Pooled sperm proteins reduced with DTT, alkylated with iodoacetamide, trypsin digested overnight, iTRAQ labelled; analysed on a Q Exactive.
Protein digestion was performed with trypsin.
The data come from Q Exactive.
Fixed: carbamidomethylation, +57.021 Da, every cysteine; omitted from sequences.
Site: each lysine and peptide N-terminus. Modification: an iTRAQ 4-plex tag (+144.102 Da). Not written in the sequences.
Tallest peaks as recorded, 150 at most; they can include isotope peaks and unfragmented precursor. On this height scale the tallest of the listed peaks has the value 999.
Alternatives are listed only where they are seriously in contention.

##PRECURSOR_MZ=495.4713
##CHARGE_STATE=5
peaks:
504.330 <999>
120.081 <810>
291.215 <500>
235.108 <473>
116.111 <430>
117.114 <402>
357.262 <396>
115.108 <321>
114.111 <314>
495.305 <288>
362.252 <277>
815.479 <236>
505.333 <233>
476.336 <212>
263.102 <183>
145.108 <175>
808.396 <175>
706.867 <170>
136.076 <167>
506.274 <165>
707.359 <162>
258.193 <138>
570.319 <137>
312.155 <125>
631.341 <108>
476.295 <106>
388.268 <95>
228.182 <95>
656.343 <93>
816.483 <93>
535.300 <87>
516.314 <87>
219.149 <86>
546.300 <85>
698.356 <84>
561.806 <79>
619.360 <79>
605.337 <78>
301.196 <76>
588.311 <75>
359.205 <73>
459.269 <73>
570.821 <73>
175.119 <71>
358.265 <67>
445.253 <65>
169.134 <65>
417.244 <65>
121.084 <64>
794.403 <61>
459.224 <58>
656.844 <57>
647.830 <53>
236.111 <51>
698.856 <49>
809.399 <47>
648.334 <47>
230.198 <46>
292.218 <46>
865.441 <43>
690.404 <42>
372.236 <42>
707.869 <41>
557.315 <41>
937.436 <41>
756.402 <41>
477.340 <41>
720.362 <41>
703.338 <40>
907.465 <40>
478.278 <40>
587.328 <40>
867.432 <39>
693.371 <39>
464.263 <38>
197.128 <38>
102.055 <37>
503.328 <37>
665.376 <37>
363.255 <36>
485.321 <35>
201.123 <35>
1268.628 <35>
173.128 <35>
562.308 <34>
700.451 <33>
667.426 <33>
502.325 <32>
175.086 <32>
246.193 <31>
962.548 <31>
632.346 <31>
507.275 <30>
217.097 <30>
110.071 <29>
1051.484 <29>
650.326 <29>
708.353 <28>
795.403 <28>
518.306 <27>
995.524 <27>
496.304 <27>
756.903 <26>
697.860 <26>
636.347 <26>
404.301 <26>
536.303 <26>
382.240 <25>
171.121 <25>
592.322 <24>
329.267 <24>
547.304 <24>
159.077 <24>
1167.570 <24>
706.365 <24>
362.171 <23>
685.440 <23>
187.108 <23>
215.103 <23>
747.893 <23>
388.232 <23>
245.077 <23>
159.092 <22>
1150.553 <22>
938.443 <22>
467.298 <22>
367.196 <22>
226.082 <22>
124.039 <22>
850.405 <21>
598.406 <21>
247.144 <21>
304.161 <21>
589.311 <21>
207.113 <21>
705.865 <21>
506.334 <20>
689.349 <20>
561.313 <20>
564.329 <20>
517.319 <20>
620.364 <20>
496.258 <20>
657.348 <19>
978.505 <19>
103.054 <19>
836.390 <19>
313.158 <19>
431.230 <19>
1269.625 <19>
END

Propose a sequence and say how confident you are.
- IVFPVDFVTGDKFDENAK [99%]

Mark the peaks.
imm. E at 102.055; reporter at 114.111; reporter at 115.108; reporter at 116.111; reporter at 117.114; imm. F at 120.081; imm. F isotope at 121.084; cleaved tag at 145.108; int TG at 159.077; int PV-CO at 169.134; int VT-CO at 173.128; int VD-CO at 187.108; int PV at 197.128; int VT at 201.123; int VD at 215.103; int VF-CO at 219.149; a(1) at 230.198; int DF-CO at 235.108; int DF-CO isotope at 236.111; int DE at 245.077; int VF at 247.144; b(1) at 258.193; int DF at 263.102; y(1) at 291.215; y(1) isotope at 292.218; int PVD at 312.155; int PVD isotope at 313.158; a(2) at 329.267; b(2) at 357.262; b(2) isotope at 358.265; int VDF at 362.171; y(2) at 362.252; y(2) isotope at 363.255; int DK at 388.232; int GDK at 445.253; int FPVD at 459.224; y(3)-NH3 at 459.269; y(3) at 476.295; a(3) at 476.336; a(3) isotope at 477.340; b(3) at 504.330; b(3) isotope at 505.333; b(3) 2nd isotope at 506.334; int DKF at 535.300; int DKF isotope at 536.303; int TGDK at 546.300; int TGDK isotope at 547.304; y(7)-H2O++ at 561.313; y(7)-NH3++ at 561.806; y(7)-NH3++ isotope at 562.308; y(7)++ at 570.319; y(7)++ isotope at 570.821; y(4)-H2O at 587.328; y(4)-NH3 at 588.311; y(4)-NH3 isotope at 589.311; int GDKF at 592.322; y(4) at 605.337; y(9)-NH3++ at 647.830; y(9)-NH3++ isotope at 648.334; int DKFD at 650.326; y(9)++ at 656.343; y(9)++ isotope at 656.844; y(9)++ 2nd isotope at 657.348; y(10)-H2O++ at 697.860; y(10)-NH3++ at 698.356; y(10)-NH3++ isotope at 698.856; b(5) at 700.451; y(5)-NH3 at 703.338; y(16)+++ at 706.365; y(10)++ at 706.867; y(5) at 720.362; y(11)-NH3++ at 747.893; y(11)++ at 756.402; y(11)++ isotope at 756.903; b(6) at 815.479; b(6) isotope at 816.483; y(6)-NH3 at 850.405; y(6) at 867.432; b(7) at 962.548

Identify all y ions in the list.
y1, y2, y3, y4, y5, y6, y7, y9, y10, y11 and y16.

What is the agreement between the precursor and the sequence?
Expected m/z 495.4726; deviation -2.6 ppm.

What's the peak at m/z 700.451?
m/z 700.451 corresponds to b(5), i.e. the first 5 residues (IVFPV), charge 1+.